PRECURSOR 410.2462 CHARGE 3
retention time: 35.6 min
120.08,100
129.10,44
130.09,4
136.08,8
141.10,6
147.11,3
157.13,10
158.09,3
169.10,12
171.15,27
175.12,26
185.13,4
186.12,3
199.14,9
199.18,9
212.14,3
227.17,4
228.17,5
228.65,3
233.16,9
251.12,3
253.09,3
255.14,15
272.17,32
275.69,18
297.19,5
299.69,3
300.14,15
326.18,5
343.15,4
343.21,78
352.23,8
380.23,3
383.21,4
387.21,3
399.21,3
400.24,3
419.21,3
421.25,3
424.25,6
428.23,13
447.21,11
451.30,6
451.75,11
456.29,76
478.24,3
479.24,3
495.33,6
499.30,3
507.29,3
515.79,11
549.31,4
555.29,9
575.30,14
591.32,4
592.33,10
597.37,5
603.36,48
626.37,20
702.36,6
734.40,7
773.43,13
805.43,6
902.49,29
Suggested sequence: VVKPAMFIAPR [high]
PTMs: none
Chemical formula: C58H97N15O12S
Share of listed intensity explained: 74%
Protein match: HTH OST-type domain-containing protein (lotr-1, A5Z2T6)
Protein's organism: Caenorhabditis elegans
Measured neutral mass: 1227.717 Da
Peak labels:
120.08,100 imm F
129.10,44 ?
130.09,4 ?
136.08,8 ?
141.10,6 internal PA-28
147.11,3 ?
157.13,10 internal IA-28
158.09,3 y1-17
169.10,12 internal PA
171.15,27 a2
175.12,26 y1
185.13,4 internal IA
186.12,3 ?
199.14,9 b2
199.18,9 ?
212.14,3 ?
227.17,4 ?
228.17,5 internal VK
228.65,3 y4(2+)
233.16,9 ?
251.12,3 ?
253.09,3 ?
255.14,15 y2-17
272.17,32 y2
275.69,18 ?
297.19,5 internal KPA
299.69,3 ?
300.14,15 internal PAM
326.18,5 y3-17
343.15,4 ?
343.21,78 y3
352.23,8 ?
380.23,3 ?
383.21,4 ?
387.21,3 ?
399.21,3 ?
400.24,3 ?
419.21,3 ?
421.25,3 ?
424.25,6 ?
428.23,13 internal KPAM
447.21,11 internal PAMF
451.30,6 ?
451.75,11 y8(2+)
456.29,76 y4
478.24,3 ?
479.24,3 ?
495.33,6 b5
499.30,3 ?
507.29,3 y9-17(2+)
515.79,11 y9(2+)
549.31,4 ?
555.29,9 ?
575.30,14 ?
591.32,4 ?
592.33,10 ?
597.37,5 ?
603.36,48 y5
626.37,20 b6
702.36,6 ?
734.40,7 y6
773.43,13 b7
805.43,6 y7
902.49,29 y8

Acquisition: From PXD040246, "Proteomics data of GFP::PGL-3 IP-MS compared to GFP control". Sample: Caenorhabditis elegans. Recorded for this sample: material: embryos; treatment: heat stress (26 °C); extract: GFP-Trap immunoprecipitation. Digested with trypsin. Note that the data were acquired on Orbitrap Exploris 480 with HCD fragmentation.